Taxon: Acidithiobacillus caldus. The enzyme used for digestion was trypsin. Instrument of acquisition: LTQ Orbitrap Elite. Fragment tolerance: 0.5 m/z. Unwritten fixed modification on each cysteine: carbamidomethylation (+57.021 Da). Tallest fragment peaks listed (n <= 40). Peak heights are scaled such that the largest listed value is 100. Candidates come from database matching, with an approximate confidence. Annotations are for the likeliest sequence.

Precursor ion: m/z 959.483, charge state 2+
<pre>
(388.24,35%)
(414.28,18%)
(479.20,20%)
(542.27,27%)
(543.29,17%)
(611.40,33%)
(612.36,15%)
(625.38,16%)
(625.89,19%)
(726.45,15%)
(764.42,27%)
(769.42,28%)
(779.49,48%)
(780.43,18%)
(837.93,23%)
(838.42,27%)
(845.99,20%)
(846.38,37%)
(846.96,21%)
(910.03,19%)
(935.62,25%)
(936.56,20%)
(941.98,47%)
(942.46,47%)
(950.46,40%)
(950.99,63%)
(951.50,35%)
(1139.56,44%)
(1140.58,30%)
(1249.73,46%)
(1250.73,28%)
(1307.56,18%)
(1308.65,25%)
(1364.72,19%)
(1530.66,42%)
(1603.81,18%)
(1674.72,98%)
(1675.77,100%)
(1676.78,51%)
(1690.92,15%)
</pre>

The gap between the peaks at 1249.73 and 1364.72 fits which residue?
The spacing of 114.99 matches aspartate (D), whose residue mass is 115.03.

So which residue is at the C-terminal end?
K (lysine).

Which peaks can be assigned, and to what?
611.40 y6
612.36 y6 13C
625.38 y11^2
764.42 y13^2
779.49 y8
780.43 y8 13C
837.93 b14^2
838.42 b6-NH3
846.38 y14^2
910.03 y15^2
935.62 y9
950.46 parent-H2O^2
1139.56 b8
1140.58 b8 13C
1249.73 y11
1250.73 y11 13C
1307.56 b10
1364.72 y12
1603.81 b13
1674.72 b14
1675.77 b14 13C
1690.92 y14

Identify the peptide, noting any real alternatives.
VQYYDWQRPAPQAAPK [99%]

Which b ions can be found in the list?
b8, b10, b13 and b14.

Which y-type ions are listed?
y6, y8, y9, y11, y12, y13, y14 and y15.

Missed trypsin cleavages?
No, none.